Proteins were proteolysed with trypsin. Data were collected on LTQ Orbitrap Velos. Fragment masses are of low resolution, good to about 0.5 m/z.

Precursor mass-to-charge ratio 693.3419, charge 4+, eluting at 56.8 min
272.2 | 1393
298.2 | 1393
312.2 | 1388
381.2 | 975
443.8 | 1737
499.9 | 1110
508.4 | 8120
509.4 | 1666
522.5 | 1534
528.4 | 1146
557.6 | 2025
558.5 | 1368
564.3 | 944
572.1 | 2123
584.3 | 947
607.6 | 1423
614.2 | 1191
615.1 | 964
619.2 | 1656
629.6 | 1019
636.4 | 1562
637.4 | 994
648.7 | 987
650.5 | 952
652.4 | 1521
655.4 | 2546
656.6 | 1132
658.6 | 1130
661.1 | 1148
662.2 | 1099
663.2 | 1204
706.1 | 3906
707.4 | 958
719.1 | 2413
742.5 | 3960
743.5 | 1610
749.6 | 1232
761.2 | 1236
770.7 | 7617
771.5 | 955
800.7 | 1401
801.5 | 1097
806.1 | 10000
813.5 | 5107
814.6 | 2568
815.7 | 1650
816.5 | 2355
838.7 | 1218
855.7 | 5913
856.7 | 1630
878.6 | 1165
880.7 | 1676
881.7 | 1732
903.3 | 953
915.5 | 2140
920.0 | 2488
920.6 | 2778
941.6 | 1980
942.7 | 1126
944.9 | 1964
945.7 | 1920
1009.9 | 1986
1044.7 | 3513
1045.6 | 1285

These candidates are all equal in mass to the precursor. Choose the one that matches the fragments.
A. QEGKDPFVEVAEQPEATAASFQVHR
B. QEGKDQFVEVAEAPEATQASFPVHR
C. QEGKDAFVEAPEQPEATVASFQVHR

Candidate B: QEGKDQFVEVAEAPEATQASFPVHR. Matched b and y ions by option: 9 for A, 17 for B and 7 for C.

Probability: 0.99
Assignments:
m/z 312.2: y_2
m/z 508.4: y_4
m/z 655.4: y_5
m/z 742.5: y_6
m/z 813.5: y_7
m/z 941.6: y_8
m/z 706.1: y_13²⁺
m/z 770.7: y_14²⁺
m/z 806.1: y_15²⁺
m/z 855.7: y_16²⁺
m/z 920.0: y_17²⁺
m/z 298.2: b_3-NH3
m/z 915.5: b_17²⁺ or b_8-NH3
m/z 509.4: y_4 isotope
m/z 656.6: y_5 isotope
m/z 743.5: y_6 isotope
m/z 814.6: y_7 isotope
m/z 942.7: y_8 isotope